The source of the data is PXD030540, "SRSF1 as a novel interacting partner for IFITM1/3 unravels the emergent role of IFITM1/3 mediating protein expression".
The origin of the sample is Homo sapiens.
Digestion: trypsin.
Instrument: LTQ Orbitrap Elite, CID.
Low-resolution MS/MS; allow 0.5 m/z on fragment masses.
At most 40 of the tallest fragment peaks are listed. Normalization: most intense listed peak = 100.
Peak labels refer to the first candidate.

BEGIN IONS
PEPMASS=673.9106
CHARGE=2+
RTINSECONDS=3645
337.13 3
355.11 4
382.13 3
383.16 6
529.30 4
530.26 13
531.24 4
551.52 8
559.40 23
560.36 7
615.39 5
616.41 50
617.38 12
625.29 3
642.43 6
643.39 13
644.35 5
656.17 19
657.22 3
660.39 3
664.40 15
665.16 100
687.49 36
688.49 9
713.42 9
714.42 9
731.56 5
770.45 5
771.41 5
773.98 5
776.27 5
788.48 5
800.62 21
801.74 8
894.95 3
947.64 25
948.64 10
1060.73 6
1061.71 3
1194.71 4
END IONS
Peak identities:
559.40 y5
616.41 y6 +G
687.49 y7 +A
800.62 y8 +L
947.64 y9 +F
1060.73 y10 +I
660.39 b6
731.56 b7 +A
788.48 b8 +G
1194.71 b12
382.13 b4-H2O
383.16 b4-NH3
529.30 b5-H2O
530.26 b5-NH3
642.43 b6-H2O
643.39 b6-NH3
713.42 b7-H2O
770.45 b8-H2O
771.41 b8-NH3
665.16 p-H2O²⁺
531.24 b5-NH3 M+1
560.36 y5 M+1
617.38 y6 M+1
644.35 b6-NH3 M+1
688.49 y7 M+1
801.74 y8 M+1
948.64 y9 M+1
1061.71 y10 M+1
Leading candidate: QGTIFLAGPPLVK[+6.0201]
Certainty: near certain
Modified residues: a heavy SILAC label on K13
Theoretical neutral mass: 1345.8065 Da
Mass error: +0.1 ppm
Matched intensity: 83%
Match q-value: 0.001
Precursor neutral mass: 1345.807 Da
Residues whose order the peaks leave open: Q1-T3, P9-V12